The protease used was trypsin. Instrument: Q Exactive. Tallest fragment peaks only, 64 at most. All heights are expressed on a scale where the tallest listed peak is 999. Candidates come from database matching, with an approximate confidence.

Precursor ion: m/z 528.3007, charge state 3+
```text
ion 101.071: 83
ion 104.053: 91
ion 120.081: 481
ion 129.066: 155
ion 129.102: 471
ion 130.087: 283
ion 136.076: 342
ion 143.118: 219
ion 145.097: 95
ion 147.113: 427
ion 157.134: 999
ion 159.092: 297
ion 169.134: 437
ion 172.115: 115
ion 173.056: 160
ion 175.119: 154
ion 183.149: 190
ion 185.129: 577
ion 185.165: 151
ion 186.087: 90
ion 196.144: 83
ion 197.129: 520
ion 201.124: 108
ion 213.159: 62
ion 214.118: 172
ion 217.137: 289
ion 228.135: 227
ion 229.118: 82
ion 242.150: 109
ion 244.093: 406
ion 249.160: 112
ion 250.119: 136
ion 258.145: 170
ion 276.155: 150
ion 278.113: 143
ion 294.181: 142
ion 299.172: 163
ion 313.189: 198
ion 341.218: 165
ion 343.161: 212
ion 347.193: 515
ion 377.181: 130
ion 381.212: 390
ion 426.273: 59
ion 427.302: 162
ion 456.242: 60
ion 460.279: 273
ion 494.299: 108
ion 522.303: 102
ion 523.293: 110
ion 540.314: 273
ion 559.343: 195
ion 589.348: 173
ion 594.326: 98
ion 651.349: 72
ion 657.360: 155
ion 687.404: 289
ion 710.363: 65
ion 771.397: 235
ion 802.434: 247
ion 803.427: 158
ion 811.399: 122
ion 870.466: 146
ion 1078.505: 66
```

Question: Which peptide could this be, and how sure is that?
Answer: QIAINAGLDGAVIAEK (confidence 99%)

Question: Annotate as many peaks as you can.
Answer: a1 = 101.071; y1-H2O = 129.102; y1-NH3 = 130.087; y1 = 147.113; GAV internal = 228.135; b2 = 242.150; DGA internal = 244.093; y2-H2O = 258.145; y2 = 276.155; AIN internal = 299.172; b3 = 313.189; GAVI internal = 341.218; GLDG internal = 343.161; y3 = 347.193; b4 = 426.273; y4 = 460.279; b5-NH3 = 523.293; b5 = 540.314; y5 = 559.343; b6-NH3 = 594.326; b7-NH3 = 651.349; y7 = 687.404; y8 = 802.434

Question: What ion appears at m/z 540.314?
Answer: You are looking at b5 at m/z 540.314, which corresponds to the first 5 residues (QIAIN), charge 1+.